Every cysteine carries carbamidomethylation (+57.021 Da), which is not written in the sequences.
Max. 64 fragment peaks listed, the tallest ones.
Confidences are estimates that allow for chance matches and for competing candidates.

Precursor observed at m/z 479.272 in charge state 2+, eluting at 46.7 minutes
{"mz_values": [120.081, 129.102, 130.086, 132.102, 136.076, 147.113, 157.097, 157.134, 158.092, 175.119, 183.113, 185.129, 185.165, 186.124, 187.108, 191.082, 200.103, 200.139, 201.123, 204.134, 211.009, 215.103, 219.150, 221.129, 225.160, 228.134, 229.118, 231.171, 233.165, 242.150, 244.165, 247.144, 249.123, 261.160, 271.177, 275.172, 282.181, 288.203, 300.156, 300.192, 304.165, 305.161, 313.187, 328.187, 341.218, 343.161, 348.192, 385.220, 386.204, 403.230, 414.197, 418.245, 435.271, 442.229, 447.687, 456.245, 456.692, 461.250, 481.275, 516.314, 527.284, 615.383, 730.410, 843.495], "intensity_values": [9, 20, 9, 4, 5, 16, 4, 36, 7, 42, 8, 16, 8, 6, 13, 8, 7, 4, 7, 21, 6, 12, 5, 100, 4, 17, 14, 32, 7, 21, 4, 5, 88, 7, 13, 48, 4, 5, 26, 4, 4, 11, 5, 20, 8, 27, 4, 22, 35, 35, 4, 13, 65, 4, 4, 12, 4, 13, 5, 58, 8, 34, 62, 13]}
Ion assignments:
* 147.11 = y_1
* 204.13 = y_2
* 275.17 = y_3
* 403.23 = y_4
* 516.31 = y_5
* 615.38 = y_6
* 730.41 = y_7
* 843.50 = y_8
* 228.13 = b_2
* 343.16 = b_3
* 442.23 = b_4
* 129.10 = y_1-H2O
* 130.09 = y_1-NH3
* 186.12 = y_2-H2O
* 187.11 = y_2-NH3
* 385.22 = y_4-H2O
* 386.20 = y_4-NH3
* 200.14 = a_2
* 313.19 = internal IQA
* 328.19 = internal LDV
* 341.22 = internal VIQ
* 456.25 = internal DVIQ
Peptide call: (carb)-ALDVIQAGK
Estimated confidence: 99%
Other candidates: nothing close
Mods: carbamylation on the N-terminus
Molecular formula: C41H72N12O14
Theoretical neutral mass: 956.5291 Da
Source protein: DnaJ homolog subfamily C member 8 (DNAJC8, O75937)
Residues: 119-127
Precursor neutral mass: 956.529 Da

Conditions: The sample material stems from Homo sapiens. Sample details: clinical group: histologically normal; time: adult; material: monocytes; extract: basic reversed-phase peptide fractionation; method: basic reversed-phase fractionation, LTQ Orbitrap Elite; fraction: 09. Cleavage enzyme: trypsin. Peptides were fragmented with HCD.